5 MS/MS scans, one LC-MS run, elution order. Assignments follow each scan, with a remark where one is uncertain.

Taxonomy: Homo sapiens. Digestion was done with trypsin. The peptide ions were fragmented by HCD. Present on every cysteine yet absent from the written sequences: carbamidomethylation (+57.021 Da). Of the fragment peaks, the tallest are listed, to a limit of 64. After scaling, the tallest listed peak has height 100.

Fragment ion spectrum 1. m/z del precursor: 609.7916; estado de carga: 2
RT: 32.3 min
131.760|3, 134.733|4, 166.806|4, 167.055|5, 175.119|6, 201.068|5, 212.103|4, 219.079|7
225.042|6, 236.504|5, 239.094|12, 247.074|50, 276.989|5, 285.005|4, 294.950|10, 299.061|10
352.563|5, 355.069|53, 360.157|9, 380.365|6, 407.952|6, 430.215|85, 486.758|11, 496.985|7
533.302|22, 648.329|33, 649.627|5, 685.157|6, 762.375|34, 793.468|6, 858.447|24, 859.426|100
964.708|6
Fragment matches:
175.12  y1 +R
533.30  y5
648.33  y6 +N(+0.98)
762.38  y7 +N
859.43  y8 +P
430.22  y8(2+)
486.76  y9(2+) +L
247.07  b2 +MD
360.16  b3 +L
219.08  a2
212.10  int. PN
Best candidate: MDLPNN(+0.98)GTVTR
ID confidence: confident
Order taken from the database: M1-D2, G7-T10

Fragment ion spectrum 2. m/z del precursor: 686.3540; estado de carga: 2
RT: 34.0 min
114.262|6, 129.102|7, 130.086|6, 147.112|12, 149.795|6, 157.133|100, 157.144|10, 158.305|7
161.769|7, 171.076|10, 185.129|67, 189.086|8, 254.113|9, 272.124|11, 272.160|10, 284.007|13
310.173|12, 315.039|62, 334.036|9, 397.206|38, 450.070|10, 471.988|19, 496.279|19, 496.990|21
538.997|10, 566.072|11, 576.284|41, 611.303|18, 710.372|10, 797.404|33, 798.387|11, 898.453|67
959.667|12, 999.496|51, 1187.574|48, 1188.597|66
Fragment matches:
147.11  y1 +K
310.17  y2 +Y
397.21  y3 +S
496.28  y4 +V
611.30  y5 +D
710.37  y6 +V
797.40  y7 +S
898.45  y8 +T
999.50  y9 +T
1187.57  y11 +ST
185.13  b2 +AL
272.16  b3 +S
129.10  y1-H2O
130.09  y1-NH3
157.13  a2
171.08  int. ST-H2O
189.09  int. ST
Best candidate: ALSTTTSVDVSYK
ID confidence: confident
Order taken from the database: A1-L2

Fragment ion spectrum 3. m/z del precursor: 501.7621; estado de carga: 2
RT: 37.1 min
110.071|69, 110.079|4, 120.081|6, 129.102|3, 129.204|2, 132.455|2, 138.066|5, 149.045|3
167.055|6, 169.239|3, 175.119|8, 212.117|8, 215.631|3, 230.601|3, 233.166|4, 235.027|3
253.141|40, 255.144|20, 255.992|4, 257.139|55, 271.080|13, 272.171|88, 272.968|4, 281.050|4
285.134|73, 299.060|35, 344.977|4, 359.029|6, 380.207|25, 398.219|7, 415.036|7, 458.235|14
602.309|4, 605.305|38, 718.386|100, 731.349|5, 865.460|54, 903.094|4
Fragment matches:
175.12  y1 +R
272.17  y2 +P
458.24  y4 +GE
605.31  y5 +F
718.39  y6 +I
865.46  y7 +F
285.13  b2 +HF
398.22  b3 +I
602.31  b5 +FG
731.35  b6 +E
255.14  y2-NH3
380.21  b3-H2O
257.14  a2
110.07  H immonium
120.08  F immonium
Best candidate: HFIFGEPR
ID confidence: confident
Order taken from the database: none

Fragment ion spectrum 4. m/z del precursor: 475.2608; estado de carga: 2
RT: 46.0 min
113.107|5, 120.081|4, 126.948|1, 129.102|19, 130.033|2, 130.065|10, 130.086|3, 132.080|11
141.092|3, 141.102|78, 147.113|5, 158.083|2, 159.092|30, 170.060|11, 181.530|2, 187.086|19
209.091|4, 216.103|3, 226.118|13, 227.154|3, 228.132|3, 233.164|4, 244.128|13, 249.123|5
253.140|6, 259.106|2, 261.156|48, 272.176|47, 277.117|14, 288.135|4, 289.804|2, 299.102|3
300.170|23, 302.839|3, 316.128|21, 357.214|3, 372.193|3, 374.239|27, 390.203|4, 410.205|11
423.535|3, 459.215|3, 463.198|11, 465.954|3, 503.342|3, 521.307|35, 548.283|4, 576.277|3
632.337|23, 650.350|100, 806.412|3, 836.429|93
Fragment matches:
147.11  y1 +K
261.16  y2 +N
374.24  y3 +L
521.31  y4 +F
650.35  y5 +E
836.43  y6 +W
300.17  b2 +IW
576.28  b4 +EF
129.10  y1-H2O
130.09  y1-NH3
244.13  y2-NH3
357.21  y3-NH3
632.34  y5-H2O
410.21  y6-NH3(2+)
272.18  a2
548.28  a4
228.13  int. LN
249.12  int. EF-CO
259.11  int. EF-H2O
277.12  int. EF
288.14  int. WE-CO
316.13  int. WE
372.19  int. EFL-H2O
390.20  int. EFL
463.20  int. WEF
120.08  F immonium
159.09  W immonium
Best candidate: IWEFLNK
ID confidence: confident
Order taken from the database: none

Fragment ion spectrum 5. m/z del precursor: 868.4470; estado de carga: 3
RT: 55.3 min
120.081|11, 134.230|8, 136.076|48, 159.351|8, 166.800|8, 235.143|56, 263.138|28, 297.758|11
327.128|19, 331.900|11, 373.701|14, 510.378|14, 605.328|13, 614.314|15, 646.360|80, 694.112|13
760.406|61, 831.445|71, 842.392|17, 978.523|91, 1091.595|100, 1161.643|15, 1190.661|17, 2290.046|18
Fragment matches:
646.36  y5
760.41  y6 +N
831.45  y7 +A
978.52  y8 +F
1091.60  y9 +L
1190.66  y10 +V
263.14  b2 +VY
842.39  b7
235.14  a2
120.08  F immonium
136.08  Y immonium
Best candidate: VYYTLSDVGANQTVLFANPNFLR isolated at M+1
ID confidence: possible
Other contenders: VYYTLSDVGAN(+0.98)QTVLFANPNFLR - unlikely; VYYTLSDVGANQ(+0.98)TVLFANPNFLR - unlikely